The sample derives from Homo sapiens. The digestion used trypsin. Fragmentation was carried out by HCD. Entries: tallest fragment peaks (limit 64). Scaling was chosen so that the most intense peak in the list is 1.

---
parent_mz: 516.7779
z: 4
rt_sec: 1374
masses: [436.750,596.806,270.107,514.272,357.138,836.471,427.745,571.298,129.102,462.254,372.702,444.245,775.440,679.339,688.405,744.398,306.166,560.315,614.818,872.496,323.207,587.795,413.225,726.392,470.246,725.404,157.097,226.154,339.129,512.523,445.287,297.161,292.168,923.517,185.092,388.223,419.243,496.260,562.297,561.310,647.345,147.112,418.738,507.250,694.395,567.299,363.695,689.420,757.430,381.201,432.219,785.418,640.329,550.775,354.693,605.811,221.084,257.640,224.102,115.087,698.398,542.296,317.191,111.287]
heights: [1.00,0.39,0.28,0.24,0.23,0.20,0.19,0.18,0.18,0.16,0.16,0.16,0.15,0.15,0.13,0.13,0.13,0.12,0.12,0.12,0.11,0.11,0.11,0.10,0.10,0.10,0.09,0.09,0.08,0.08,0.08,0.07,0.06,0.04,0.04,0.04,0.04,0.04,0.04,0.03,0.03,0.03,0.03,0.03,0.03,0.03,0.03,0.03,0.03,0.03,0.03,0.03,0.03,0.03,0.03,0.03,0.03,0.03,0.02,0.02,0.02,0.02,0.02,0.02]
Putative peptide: AANRTPPKSPGDPSKDRAAK (secure, 99%)
PTMs: none
Molecular formula: C86H146N30O29
Theoretical neutral mass: 2063.0872 Da
Explained intensity: 77%
Cleavages seen: 12 of 19
Source protein: Tubulin polymerization-promoting protein (TPPP, O94811)
Assignments: 147.112 (y1) | 445.287 (y4) | 560.315 (y5) | 688.405 (y6) | 775.440 (y7) | 388.223 (y7 2+) | 872.496 (y8) | 436.750 (y8 2+) | 571.298 (y11 2+) | 381.201 (y11 3+) | 614.818 (y12 2+) | 413.225 (b4) | 514.272 (b5) | 257.640 (b5 2+) | 306.166 (b6 2+) | 354.693 (b7 2+) | 836.471 (b8) | 418.738 (b8 2+) | 923.517 (b9) | 462.254 (b9 2+) | 596.806 (b12 2+) | 129.102 (y1-H2O) | 542.296 (y5-H2O) | 757.430 (y7-H2O) | 427.745 (y8-H2O 2+) | 562.297 (y11-H2O 2+) | 605.811 (y12-H2O 2+) | 496.260 (b5-H2O) | 297.161 (b6-H2O 2+) | 587.795 (b12-H2O 2+) | 115.087 (a2) | 512.523 (parent-NH3 4+) | 157.097 (internal SP-CO) | 185.092 (internal SP) | 226.154 (internal PK) | 270.107 (internal PGD) | 323.207 (internal PPK) | 357.138 (internal SPGD)